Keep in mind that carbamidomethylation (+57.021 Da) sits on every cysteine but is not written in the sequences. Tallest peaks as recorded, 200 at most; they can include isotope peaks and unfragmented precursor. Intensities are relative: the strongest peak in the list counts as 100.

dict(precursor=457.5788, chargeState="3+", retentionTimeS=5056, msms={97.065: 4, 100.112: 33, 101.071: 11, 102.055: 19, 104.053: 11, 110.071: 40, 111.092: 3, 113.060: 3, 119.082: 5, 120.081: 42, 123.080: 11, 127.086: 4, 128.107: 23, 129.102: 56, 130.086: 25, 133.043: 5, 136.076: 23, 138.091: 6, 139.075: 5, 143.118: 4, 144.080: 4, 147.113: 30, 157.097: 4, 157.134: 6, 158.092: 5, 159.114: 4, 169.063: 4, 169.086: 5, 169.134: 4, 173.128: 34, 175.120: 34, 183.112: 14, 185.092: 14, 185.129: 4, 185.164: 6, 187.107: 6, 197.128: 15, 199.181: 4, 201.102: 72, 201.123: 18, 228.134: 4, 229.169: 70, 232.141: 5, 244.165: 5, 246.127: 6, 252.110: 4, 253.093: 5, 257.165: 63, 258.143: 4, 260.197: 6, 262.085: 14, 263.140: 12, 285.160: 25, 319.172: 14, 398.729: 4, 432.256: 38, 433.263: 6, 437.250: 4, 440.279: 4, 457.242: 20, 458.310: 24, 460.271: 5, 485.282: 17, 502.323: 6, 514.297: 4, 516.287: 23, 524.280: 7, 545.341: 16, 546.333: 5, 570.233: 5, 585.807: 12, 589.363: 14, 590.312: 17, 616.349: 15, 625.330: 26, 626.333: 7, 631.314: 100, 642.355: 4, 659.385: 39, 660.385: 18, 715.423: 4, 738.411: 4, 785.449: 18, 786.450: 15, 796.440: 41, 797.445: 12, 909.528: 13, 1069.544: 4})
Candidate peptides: {"VTTCIHNILSGR": "99%"}
Modifications: only the fixed ones | Molecular formula: C57H99N19O18S | Error: +0.7 ppm | Matched intensity: 27% | Cleavages seen: 10 of 11 | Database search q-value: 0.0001 | Protein: Oxysterol-binding protein-related protein 6 (Osbpl6, Q8BXR9) | Taxon: Mus musculus | Order not fixed by the main ion series: V1-T2
Matched peaks: y7 at 796.440 | immonium H at 110.071 | y6 at 659.385 | y4 at 432.256 | a2 at 173.128 | y1 at 175.120 | b2 at 201.123 | y6 isotope at 660.385 | y5 at 545.341 | y3 at 319.172 | b2-H2O at 183.112 | y8 at 909.528 | y7 isotope at 797.445 | y10++ at 585.807 | y4 isotope at 433.263 | immonium C(cam) at 133.043 | y1-NH3 at 158.092 | y2 at 232.141 | y9 at 1069.544 | y6-NH3 at 642.355 | y7++ at 398.729 | internal LSG at 258.143

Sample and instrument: Source species: Mus musculus. Sample details: material: whole brain lysate immunoprecipitate; treatment: anti-Gαo IP, GTPγS; dose: 100 µM nucleotide; extract: gel plug in-gel tryptic digest. Enzyme used for proteolysis: trypsin. The instrument used was Q Exactive Plus.